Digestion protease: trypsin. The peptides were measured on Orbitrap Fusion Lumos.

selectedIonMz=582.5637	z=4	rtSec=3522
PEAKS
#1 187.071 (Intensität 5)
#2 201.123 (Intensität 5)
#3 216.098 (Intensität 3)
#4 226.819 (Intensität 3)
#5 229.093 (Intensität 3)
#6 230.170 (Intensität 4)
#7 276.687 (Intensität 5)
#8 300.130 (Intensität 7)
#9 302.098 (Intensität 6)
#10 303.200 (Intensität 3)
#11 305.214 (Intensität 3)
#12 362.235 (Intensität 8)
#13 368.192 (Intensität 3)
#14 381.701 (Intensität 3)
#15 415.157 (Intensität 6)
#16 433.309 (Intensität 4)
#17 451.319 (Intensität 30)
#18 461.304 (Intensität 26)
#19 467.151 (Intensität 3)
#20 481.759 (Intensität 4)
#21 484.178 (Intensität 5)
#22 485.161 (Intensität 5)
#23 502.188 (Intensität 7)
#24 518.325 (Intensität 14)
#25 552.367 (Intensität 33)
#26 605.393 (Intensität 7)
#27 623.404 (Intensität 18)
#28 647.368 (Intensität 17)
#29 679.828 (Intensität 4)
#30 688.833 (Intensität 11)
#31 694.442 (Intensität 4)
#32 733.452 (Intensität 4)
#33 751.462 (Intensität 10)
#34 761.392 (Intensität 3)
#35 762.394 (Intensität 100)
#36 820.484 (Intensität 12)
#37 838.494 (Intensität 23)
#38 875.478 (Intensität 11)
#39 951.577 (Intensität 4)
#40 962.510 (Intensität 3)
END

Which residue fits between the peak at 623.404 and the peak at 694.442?
The interval measures 71.038 and matches alanine (A), residue mass 71.037.

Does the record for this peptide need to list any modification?
Yes; a TMTpro tag on the N-terminus and a TMTpro tag on K19.

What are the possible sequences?
(tmtpro)-GVGEDISDGGNAISGAATK(tmtpro)
Est. probability: 99%

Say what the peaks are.
- 762.39: b5
- 552.37: y2
- 451.32: y1
- 461.30: b2
- 838.49: y6
- 623.40: y3
- 647.37: b4
- 518.33: b3
- 820.48: y6-H2O
- 875.48: b6
- 751.46: y5
- 362.24: b1
- 605.39: y3-H2O
- 300.13: internal GGNA
- 302.10: internal GED
- 187.07: internal GE
- 201.12: internal IS
- 276.69: y2^2
- 733.45: y5-H2O
- 694.44: y4
- 433.31: a2
- 951.58: y7
- 305.21: intact tag
- 229.09: internal GGN
- 303.20: y3-H2O^2
- 962.51: b7
- 216.10: internal SGA

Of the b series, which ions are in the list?
b1, b2, b3, b4, b5, b6 and b7.

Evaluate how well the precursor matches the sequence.
Calculated m/z 582.5638 implies an error of -0.2 ppm.

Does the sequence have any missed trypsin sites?
No missed cleavages.